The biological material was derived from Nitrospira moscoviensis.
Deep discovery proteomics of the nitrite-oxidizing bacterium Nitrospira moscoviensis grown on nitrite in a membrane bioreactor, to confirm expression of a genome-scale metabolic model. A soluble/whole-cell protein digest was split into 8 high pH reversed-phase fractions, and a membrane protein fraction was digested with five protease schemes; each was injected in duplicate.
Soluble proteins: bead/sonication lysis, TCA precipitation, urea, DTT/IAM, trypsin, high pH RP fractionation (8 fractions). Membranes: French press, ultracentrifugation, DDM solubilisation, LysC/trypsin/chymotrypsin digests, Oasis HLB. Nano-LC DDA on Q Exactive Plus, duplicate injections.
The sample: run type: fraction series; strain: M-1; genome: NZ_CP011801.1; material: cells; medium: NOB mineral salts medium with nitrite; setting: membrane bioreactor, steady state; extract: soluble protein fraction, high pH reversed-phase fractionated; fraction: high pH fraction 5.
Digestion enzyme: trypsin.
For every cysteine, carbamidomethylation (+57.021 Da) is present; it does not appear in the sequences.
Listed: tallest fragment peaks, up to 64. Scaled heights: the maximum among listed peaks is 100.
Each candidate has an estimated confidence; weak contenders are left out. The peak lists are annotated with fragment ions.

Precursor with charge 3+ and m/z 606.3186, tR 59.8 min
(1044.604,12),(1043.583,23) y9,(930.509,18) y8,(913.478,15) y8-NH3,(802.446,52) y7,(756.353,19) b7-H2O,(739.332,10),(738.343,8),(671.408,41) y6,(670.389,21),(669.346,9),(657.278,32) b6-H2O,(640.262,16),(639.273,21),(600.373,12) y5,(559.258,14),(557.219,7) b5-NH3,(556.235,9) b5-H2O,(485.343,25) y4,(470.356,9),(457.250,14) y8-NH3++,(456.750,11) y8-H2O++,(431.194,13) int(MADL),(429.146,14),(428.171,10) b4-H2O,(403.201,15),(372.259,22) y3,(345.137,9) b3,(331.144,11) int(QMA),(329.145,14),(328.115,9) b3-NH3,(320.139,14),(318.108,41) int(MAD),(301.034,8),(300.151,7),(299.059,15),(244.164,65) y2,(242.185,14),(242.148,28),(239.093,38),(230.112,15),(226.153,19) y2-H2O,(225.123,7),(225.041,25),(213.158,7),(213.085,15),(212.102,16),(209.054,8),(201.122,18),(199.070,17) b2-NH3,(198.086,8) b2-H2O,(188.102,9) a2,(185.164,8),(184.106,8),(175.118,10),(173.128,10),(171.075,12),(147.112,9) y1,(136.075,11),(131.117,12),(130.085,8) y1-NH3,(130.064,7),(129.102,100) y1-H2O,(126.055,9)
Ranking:
* QSETQTVLQMADLKPK [0.99]
Monoisotopic mass: 1815.9400 Da; Precursor mass error: -3.3 ppm; Explained intensity: 56%; Backbone bonds with an ion: 10 of 15; Protein's organism: Nitrospira moscoviensis; Order not shown by the fragments: Q1-E3, T4-V7